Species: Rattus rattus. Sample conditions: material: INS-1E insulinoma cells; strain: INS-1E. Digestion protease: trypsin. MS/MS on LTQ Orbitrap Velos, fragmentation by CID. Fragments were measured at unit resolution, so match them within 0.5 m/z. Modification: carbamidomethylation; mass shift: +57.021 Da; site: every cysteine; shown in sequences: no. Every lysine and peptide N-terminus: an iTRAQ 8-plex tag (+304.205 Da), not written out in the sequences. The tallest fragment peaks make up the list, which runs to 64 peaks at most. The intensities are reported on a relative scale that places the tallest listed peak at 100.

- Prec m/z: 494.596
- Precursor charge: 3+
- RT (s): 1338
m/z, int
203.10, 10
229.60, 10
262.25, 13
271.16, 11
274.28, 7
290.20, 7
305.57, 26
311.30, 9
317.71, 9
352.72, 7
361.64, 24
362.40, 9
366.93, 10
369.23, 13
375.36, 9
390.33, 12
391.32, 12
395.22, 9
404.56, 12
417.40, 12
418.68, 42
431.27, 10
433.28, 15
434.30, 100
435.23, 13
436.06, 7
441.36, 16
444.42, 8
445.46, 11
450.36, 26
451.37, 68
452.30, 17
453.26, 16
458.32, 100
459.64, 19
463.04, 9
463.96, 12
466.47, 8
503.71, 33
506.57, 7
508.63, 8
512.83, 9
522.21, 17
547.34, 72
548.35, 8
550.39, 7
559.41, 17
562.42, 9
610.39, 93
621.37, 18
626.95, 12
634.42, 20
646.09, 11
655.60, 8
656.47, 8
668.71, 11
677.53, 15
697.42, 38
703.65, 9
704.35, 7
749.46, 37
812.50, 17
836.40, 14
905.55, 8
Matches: {"EISDSSTPVSR": 0.99}
Elemental formula: C54[13C]7H104N17[15N]O24 | Matched intensity: 39% | Cleavages seen: 8 of 10 | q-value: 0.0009 | Observed mass: 1480.766 Da
Identified fragments:
- 262.25: y2
- 274.28: b2²⁺
- 418.68: b5²⁺
- 434.30: b1
- 435.23: b1 isotope
- 458.32: y4
- 503.71: b7-H2O²⁺
- 512.83: b7²⁺
- 547.34: b2
- 548.35: b2 isotope
- 559.41: y5
- 634.42: b3
- 749.46: b4
- 836.40: b5